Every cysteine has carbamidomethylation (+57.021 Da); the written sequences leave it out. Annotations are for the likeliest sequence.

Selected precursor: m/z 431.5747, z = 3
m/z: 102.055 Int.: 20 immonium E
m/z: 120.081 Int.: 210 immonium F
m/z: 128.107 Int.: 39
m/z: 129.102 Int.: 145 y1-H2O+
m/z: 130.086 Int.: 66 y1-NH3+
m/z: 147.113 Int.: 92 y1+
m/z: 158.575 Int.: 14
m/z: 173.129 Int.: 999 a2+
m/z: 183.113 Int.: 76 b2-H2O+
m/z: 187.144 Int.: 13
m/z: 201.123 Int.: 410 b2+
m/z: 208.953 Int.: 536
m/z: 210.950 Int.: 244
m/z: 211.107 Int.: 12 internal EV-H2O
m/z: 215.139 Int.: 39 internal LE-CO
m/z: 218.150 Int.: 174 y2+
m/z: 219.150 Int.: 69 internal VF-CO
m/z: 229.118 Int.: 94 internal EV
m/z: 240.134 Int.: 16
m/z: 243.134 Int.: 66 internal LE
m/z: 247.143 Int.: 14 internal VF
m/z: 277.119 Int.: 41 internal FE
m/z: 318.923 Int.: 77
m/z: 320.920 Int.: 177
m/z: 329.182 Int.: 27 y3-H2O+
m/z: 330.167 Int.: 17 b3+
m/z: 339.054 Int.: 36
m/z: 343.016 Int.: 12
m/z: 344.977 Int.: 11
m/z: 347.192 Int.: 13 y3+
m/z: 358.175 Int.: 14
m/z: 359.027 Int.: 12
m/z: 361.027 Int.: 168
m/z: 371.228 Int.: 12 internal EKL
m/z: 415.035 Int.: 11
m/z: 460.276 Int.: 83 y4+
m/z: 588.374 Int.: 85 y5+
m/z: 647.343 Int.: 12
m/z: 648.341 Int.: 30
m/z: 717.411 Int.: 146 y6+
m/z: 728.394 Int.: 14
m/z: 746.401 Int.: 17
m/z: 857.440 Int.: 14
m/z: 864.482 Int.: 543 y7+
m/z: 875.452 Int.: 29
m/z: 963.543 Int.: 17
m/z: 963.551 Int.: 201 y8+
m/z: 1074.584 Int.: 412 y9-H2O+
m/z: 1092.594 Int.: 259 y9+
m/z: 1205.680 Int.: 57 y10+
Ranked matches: {"SLEVFEKLEAK": "99%"}
Modified residues: none | Formula: C59H97N13O19 | Precursor error: -0.1 ppm | Intensity explained: 74% | Bond coverage: 10 of 10 | Taxon: Escherichia coli | Measured neutral mass: 1291.702 Da | Order not shown by the fragments: none

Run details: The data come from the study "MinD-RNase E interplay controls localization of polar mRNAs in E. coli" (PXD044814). Sample source (organism): Escherichia coli. Experimental condition: strain: chi1488 (minicell-producing); material: minicells (cell poles); extract: anti-GFP pull-down of MS2-GFP-bound RNA, on-bead tryptic digest. Enzymatic digestion was performed using trypsin. The instrument in this experiment was Q Exactive Plus. Fragment peaks have been charge-reduced to 1+ wherever their charge could be determined.